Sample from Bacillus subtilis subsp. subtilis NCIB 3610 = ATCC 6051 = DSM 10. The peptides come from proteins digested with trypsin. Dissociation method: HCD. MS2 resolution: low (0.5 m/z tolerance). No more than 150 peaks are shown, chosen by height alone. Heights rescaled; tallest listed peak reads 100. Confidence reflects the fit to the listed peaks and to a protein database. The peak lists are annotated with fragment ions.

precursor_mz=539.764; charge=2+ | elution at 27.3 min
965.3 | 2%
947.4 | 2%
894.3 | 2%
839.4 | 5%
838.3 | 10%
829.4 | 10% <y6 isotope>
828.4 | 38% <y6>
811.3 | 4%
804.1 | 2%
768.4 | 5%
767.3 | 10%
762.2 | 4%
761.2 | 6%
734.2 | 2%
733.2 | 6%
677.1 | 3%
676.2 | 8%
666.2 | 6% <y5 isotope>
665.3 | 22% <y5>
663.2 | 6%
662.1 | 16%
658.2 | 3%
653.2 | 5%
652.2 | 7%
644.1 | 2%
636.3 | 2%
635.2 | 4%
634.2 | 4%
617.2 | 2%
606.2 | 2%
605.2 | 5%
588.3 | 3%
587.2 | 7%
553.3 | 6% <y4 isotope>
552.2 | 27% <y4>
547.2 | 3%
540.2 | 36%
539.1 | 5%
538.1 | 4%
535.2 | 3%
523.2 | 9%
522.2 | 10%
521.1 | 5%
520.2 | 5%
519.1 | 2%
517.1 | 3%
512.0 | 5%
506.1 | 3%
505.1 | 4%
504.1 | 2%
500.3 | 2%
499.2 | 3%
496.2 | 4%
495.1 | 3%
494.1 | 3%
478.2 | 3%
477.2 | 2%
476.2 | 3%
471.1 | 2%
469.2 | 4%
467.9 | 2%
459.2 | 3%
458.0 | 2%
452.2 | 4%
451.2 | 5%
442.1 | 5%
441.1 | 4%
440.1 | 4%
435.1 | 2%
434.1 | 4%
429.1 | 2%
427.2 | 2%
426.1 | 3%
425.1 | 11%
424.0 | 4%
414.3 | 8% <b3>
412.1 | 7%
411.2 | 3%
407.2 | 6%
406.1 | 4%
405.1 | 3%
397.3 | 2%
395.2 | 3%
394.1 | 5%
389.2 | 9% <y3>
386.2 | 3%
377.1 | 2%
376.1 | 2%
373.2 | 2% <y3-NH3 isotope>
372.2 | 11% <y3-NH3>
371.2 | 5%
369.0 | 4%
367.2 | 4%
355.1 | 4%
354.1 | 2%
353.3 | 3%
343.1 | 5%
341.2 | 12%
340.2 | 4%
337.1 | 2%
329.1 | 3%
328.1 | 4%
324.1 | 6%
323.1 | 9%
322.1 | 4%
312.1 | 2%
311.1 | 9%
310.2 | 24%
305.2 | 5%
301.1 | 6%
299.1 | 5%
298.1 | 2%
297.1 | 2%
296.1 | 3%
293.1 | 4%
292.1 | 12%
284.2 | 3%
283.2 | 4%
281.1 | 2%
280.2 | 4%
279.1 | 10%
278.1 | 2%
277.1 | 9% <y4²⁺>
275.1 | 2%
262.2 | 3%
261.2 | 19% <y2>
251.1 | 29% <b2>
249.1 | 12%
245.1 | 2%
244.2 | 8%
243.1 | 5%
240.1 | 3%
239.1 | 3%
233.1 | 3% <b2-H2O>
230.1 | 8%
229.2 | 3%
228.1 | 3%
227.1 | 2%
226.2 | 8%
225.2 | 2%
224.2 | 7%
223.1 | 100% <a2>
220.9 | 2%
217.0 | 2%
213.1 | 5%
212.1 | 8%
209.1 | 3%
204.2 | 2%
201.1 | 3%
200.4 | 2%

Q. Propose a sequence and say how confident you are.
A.
1. SYYLYQNK (0.99)

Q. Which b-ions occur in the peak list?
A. b2 and b3.

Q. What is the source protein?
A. Anti-sigma-X factor RsiX (rsiX, P35166), residues 245 to 252.